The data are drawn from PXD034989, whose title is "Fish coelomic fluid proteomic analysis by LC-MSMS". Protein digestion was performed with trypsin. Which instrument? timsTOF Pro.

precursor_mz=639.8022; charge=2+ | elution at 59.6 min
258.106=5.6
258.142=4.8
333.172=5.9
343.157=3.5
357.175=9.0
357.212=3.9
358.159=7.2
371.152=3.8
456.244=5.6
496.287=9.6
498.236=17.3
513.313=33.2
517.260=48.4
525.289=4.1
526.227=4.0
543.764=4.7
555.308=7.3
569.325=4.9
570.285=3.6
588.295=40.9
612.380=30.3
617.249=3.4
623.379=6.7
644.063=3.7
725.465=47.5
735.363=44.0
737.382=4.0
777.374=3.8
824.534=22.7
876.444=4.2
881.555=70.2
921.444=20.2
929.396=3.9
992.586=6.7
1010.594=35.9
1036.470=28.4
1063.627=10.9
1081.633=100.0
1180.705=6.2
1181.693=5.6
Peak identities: y3 +GEK at 333.172, y5 +PS at 517.260, y6 +A at 588.295, y7 +F at 735.363, y8 +W at 921.444, y9 +D at 1036.470, b3 +EID at 358.159, y2-H2O at 258.142, y6-H2O at 570.285, b4-H2O at 526.227, internal-PSGE at 371.152
Putative peptide: EIDWFAPSGEK, near certain
Mods: none
Chemical formula: C59H83N13O19
Matched intensity: 31%
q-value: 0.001
Observed mass: 1277.590 Da
Likely also present: VVAEGVLVPLQR, 2+, precursor 640.39. Ions: b5 at 456.244, y4 at 513.313, b6 at 555.308, y5 at 612.380, y6 at 725.465, y7 at 824.534, y8 at 881.555, y9 at 1010.594, y10 at 1081.633, y11 at 1180.705